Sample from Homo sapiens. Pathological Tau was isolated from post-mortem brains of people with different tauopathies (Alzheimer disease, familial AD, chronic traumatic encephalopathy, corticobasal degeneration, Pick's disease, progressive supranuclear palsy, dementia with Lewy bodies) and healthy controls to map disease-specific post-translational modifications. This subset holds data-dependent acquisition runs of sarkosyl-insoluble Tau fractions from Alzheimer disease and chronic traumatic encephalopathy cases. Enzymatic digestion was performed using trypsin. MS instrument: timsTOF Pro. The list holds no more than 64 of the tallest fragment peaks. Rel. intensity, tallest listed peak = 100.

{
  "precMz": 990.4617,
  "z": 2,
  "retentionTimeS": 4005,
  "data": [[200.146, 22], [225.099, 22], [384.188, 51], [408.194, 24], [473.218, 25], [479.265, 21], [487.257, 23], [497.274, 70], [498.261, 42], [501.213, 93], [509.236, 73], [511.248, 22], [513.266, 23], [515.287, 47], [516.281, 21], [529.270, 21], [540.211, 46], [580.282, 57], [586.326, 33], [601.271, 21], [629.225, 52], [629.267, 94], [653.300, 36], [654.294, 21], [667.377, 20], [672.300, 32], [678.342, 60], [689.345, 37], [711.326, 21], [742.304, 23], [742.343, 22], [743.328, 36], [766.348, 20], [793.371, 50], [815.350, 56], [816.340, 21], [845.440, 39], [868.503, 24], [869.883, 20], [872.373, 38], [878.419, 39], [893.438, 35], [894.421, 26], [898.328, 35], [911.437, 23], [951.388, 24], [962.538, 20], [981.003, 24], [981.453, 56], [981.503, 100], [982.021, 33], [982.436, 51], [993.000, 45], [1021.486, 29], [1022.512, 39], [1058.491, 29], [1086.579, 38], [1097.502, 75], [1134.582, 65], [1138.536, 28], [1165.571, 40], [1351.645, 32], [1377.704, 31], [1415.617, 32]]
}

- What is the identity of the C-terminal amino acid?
  Arginine, R.

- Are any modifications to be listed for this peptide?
  Yes, this peptide carries propionamide on C12.

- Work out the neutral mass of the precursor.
  1978.909 Da, i.e. (m/z − 1.00728) × 2.

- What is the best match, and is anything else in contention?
  SHFEQWGTLTDC(pam)VVMR - 98%

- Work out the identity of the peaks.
  678.342 is y5, 793.371 is y6 +D, 894.421 is y7 +T, 1165.571 is y10 +GTL, 1351.645 is y11 +W, 878.419 is y14 2+ +FEQ, 225.099 is b2 +SH, 501.213 is b4 +FE, 629.267 is b5 +Q, 815.350 is b6 +W, 872.373 is b7 +G, 473.218 is a4, 601.271 is a5, 981.453 is p-H2O 2+
Probably mixed in: QVSSLSSGVIQEALATNM(ox)K, charge 2, m/z 990.01; its peaks: 408.194 is y3, 515.287 is b5, 580.282 is y5, 689.345 is b7, 845.440 is b9, 893.438 is y8, 1086.579 is b11, 1134.582 is y10, 1377.704 is y13